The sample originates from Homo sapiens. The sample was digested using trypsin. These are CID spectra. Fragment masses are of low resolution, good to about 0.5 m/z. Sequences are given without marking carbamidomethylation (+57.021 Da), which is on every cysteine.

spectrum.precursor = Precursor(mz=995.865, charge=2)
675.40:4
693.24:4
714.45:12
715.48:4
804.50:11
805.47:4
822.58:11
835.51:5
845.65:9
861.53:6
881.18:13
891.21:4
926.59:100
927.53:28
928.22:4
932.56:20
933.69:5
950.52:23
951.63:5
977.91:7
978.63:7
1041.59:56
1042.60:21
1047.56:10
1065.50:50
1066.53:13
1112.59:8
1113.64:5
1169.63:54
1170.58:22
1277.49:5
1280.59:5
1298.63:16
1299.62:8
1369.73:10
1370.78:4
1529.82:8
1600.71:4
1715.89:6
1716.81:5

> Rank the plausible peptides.
1. TEACCAEGADPDCYDTR [0.99]

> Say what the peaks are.
675.40 [b6-H2O] | 714.45 [y5] | 715.48 [y5 M+1] | 804.50 [b7-H2O] | 822.58 [b7] | 845.65 [y14 2+] | 861.53 [b8-H2O] | 881.18 [y15 2+] | 926.59 [y7] | 927.53 [y7 M+1] | 932.56 [b9-H2O] | 933.69 [b9-H2O M+1] | 950.52 [b9] | 951.63 [b9 M+1] | 1041.59 [y8] | 1042.60 [y8 M+1] | 1047.56 [b10-H2O] | 1065.50 [b10] | 1066.53 [b10 M+1] | 1112.59 [y9] | 1113.64 [y9 M+1] | 1169.63 [y10] | 1170.58 [y10 M+1] | 1277.49 [b12] | 1280.59 [y11-H2O] | 1298.63 [y11] | 1299.62 [y11 M+1] | 1369.73 [y12] | 1370.78 [y12 M+1] | 1529.82 [y13] | 1600.71 [b14] | 1715.89 [b15] | 1716.81 [b15 M+1]